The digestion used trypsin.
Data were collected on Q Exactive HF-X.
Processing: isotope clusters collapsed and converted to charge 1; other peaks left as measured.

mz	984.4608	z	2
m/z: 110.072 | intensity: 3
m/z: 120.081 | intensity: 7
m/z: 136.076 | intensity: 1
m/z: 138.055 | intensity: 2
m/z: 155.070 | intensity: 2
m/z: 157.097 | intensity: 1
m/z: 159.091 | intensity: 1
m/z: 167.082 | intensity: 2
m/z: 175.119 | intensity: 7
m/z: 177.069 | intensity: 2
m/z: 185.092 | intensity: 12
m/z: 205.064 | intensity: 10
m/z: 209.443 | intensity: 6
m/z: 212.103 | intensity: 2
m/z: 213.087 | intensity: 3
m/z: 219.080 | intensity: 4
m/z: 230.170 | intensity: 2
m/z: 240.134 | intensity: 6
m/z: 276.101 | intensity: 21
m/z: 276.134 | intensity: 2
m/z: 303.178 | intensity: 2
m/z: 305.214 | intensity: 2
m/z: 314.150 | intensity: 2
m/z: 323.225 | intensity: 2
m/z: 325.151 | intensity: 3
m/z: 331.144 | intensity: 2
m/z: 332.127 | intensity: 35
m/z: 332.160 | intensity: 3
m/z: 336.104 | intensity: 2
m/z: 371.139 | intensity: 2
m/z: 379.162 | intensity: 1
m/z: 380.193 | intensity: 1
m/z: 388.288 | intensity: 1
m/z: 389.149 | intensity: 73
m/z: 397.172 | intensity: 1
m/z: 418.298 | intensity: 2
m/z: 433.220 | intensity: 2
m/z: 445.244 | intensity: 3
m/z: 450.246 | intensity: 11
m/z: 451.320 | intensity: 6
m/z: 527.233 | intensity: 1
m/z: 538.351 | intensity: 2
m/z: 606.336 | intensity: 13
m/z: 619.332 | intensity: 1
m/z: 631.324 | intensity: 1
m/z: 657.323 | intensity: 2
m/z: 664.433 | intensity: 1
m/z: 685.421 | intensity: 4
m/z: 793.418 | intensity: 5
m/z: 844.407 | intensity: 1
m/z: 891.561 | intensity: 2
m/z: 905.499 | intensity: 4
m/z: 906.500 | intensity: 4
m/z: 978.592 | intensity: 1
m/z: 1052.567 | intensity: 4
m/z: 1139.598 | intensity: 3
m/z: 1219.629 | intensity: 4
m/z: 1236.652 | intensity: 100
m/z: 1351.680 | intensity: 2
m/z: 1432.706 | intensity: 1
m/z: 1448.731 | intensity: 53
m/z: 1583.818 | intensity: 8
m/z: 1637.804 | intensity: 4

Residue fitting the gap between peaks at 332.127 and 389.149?
The spacing comes out at 57.022. That corresponds to glycine (G), residue mass 57.021.

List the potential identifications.
[Acetyl]-AAM[Oxidation]GMPDPSFLWGVFQR - firm, 99%

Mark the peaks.
- y1, 175.119
- y2, 303.178
- y3, 450.246
- y5, 606.336
- y7, 905.499
- y8, 1052.567
- y9, 1139.598
- y10, 1236.652
- y11, 1351.680
- y12, 1448.731
- b2, 185.092
- b3, 332.127
- b4, 389.149
- y3-NH3, 433.220
- y10-NH3, 1219.629
- b2-H2O, 167.082
- b4-CH4SO, 325.151
- b4-H2O, 371.139
- a2, 157.097
- internal M[Oxidation]G-CO, 177.069
- internal M[Oxidation]G, 205.064
- internal PD, 213.087
- internal AM[Oxidation], 219.080
- internal AM[Oxidation]G, 276.101
- internal FQ, 276.134
- internal PSF-H2O, 314.150
- internal PSF, 332.160
- internal M[Oxidation]GM, 336.104
- internal PDPS, 397.172
- internal PSFL, 445.244
- internal PSFLW, 631.324
- internal PDPSFL, 657.323
- imm F, 120.081
- imm W, 159.091

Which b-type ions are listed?
b2, b3 and b4.

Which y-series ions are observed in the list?
y1, y2, y3, y5, y7, y8, y9, y10, y11 and y12.

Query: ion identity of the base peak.
m/z 1236.652 is labelled y10, which refers to the last 10 residues (PSFLWGVFQR), charge 1+.

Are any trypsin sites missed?
Zero missed sites.